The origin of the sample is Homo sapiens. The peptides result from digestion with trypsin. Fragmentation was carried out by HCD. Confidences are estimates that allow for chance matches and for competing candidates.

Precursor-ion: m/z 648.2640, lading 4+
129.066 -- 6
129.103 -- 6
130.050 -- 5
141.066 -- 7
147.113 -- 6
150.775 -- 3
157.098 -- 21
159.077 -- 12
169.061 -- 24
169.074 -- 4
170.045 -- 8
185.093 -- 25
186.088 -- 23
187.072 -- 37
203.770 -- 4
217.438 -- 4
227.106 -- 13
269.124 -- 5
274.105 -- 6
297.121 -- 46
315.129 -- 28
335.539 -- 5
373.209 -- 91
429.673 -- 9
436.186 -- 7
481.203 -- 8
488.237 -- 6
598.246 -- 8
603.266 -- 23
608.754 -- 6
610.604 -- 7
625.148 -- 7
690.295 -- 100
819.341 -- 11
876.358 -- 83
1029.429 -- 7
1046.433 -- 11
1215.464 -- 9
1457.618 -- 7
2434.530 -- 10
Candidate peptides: {"EGQPSPADEKGNDSDGEGESDDPEK isolated at M+1": "probable, 85%"}
Chemical formula: C101H153N29O51
Theoretical neutral mass: 2588.0270 Da
Bond coverage: 9 of 24
Protein match: Vacuolar protein sorting-associated protein 4B (VPS4B, O75351)
Position in protein: 89-113
Taxon: Homo sapiens
Measured neutral mass: 2589.027 Da (M+1 peak)
Stretches of unproven order: E1-G2, P4-E17, P23-E24
Peak identities:
147.113	y1
373.209	y3
488.237	y4
603.266	y5
690.295	y6
819.341	y7
876.358	y8
187.072	b2
315.129	b3
129.103	y1-H2O
429.673	y8-H2O²⁺
169.061	b2-H2O
297.121	b3-H2O
481.203	b5-H2O
159.077	a2
157.098	int. PS-CO
185.093	int. PS
186.088	int. GQ
274.105	int. GES